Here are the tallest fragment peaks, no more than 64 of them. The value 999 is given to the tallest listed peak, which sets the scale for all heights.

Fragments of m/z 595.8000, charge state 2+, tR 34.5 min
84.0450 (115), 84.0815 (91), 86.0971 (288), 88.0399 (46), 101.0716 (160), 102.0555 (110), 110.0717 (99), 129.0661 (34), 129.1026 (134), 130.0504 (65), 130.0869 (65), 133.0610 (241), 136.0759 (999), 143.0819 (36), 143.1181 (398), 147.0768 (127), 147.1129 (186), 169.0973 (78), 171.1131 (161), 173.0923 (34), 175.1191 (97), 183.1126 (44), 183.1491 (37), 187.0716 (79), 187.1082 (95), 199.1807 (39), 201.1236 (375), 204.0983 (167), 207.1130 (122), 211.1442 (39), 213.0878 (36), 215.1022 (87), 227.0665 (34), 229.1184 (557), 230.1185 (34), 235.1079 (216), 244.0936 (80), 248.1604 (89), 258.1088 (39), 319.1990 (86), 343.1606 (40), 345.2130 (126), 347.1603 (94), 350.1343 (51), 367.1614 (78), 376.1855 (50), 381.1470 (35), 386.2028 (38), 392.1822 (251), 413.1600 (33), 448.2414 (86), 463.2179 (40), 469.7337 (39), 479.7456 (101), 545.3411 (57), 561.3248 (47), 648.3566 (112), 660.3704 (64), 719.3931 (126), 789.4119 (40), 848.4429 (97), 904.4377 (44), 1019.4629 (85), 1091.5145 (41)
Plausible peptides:
1. VDQEASIEATK	secure, 99%
Modifications: none
Formula: C49H83N13O21
Monoisotopic mass: 1189.5826 Da
Mass error: +2.4 ppm
Share of listed intensity explained: 29%
Cleavages seen: 10 of 10
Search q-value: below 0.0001
Source protein: Nanos-type domain-containing protein (nos-3, A0A7R9XMZ3)
Protein positions: 681-691
Ions assigned:
84.0450: Imm-E-H2O
84.0815: Imm-K-NH3
86.0971: Imm-L/I
88.0399: Imm-D
101.0716: Imm-Q
102.0555: Imm-E
129.1026: y1-H2O
130.0869: y1-NH3
147.1129: y1
187.1082: a2
215.1022: b2
248.1604: y2
319.1990: y3
343.1606: b3
448.2414: y4
479.7456: y9-H2O++
561.3248: y5
648.3566: y6
719.3931: y7
848.4429: y8
1091.5145: y10

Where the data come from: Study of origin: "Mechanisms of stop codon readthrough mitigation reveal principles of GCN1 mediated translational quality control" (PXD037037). The study's record names Caenorhabditis elegans and Homo sapiens. Digestion enzyme: trypsin. MS instrument: Q Exactive HF | fragmentation: HCD.